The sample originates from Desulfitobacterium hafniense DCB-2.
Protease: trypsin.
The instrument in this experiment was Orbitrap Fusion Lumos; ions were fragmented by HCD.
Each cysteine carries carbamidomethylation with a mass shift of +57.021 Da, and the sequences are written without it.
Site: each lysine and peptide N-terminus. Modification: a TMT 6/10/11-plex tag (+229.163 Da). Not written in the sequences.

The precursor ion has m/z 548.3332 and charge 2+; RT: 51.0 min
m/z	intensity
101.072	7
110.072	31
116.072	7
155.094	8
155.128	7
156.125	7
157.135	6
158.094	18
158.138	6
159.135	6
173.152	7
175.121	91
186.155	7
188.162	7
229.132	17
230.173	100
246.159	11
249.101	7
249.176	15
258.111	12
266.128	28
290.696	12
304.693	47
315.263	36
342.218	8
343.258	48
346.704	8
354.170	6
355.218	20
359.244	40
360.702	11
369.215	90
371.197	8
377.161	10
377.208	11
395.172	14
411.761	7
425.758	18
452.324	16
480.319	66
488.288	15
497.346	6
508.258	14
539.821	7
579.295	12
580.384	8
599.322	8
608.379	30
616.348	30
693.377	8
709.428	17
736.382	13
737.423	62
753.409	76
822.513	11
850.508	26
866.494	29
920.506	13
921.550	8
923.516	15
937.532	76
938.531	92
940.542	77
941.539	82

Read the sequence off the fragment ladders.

The precursor sits at m/z 548.3332 with charge 2+, so the neutral mass is 1094.652 Da.

For the y series, read from the C-terminus and start from water plus a proton (19.018):
y1 175.121: +156.103 = R
y2 246.159: +71.038 = A
y3 359.244: +113.085 = L/I
y4 488.288: +129.044 = E
y5 616.348: +128.060 = Q
y6 753.409: +137.061 = H
MH+ minus the last y ion: 342.25 = L/I with the terminal +229.16

b-ion ladder, read starting at the N-terminus, from a single proton (1.007):
b1 343.258: +342.251 = L/I with the terminal +229.16
b2 480.319: +137.061 = H
b3 608.379: +128.060 = Q
b4 737.423: +129.044 = E
b5 850.508: +113.085 = L/I
b6 921.550: +71.042 = A
Step from the final b ion to the whole peptide (MH+ - H2O): 156.10 = R

With a calculated mass of 1094.640 Da, LHQELAR is the matched peptide. These steps cannot tell L from I.

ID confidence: 0.99
Ions assigned: y(1) +R (175.121); y(2) +A (246.159); y(3) +L (359.244); y(4) +E (488.288); y(5) +Q (616.348); y(6) +H (753.409); y(6) 2+ (377.208); b(1) +L (343.258); b(2) +H (480.319); b(3) +Q (608.379); b(4) +E (737.423); b(4) 2+ (369.215); b(5) +L (850.508); b(5) 2+ (425.758); b(6) +A (921.550); y(1)-NH3 (158.094); y(2)-NH3 (229.132); y(3)-NH3 (342.218); y(5)-NH3 (599.322); y(6)-NH3 (736.382); b(4)-NH3 2+ (360.702); a(1) (315.263); a(2) (452.324); a(3) (580.384); a(4) (709.428); a(5) (822.513); precursor-NH3 2+ (539.821); internal QE (258.111); internal HQ (266.128); internal QEL (371.197); internal HQE-H2O (377.161); internal HQE (395.172); internal HQEL (508.258); Q immonium (101.072); H immonium (110.072); tag ion (230.173)